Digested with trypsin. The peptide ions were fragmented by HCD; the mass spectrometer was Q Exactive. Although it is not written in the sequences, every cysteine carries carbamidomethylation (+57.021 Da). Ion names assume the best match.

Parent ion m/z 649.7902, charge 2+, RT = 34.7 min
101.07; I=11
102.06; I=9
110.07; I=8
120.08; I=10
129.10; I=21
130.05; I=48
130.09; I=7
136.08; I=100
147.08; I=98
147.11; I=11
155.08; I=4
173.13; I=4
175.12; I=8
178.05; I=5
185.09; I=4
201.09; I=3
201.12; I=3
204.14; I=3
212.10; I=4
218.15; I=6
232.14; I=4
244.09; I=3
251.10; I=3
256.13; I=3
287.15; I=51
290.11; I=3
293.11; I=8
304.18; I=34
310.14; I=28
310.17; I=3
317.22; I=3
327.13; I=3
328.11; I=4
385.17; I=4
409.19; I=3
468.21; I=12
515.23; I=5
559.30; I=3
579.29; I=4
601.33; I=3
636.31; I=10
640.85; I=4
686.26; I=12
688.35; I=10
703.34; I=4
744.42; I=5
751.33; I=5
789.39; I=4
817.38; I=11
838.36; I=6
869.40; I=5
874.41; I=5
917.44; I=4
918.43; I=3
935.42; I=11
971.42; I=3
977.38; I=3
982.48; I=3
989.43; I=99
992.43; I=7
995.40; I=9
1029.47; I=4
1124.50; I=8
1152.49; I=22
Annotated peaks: 101.07 [imm(Q)]; 102.06 [imm(E)]; 120.08 [imm(F)]; 130.05 [y1-NH3]; 136.08 [imm(Y)]; 147.08 [y1]; 155.08 [internal-PG]; 256.13 [internal-PGT]; 287.15 [b2-NH3]; 293.11 [y2-NH3]; 304.18 [b2]; 310.14 [y2]; 385.17 [internal-PGTE]; 409.19 [b7(2+)]; 559.30 [b5]; 688.35 [b6]; 789.39 [a7]; 817.38 [b7]; 874.41 [b8]; 971.42 [b9-H2O]; 977.38 [y9-H2O]; 989.43 [b9]; 995.40 [y9]; 1124.50 [a10]; 1152.49 [b10]
ID: FRPGTEEGDYQ
Confidence in the match: 0.99
Modifications: none; Formula: C56H79N15O21; Matched intensity: 73%; Cleavages seen: 7 of 10; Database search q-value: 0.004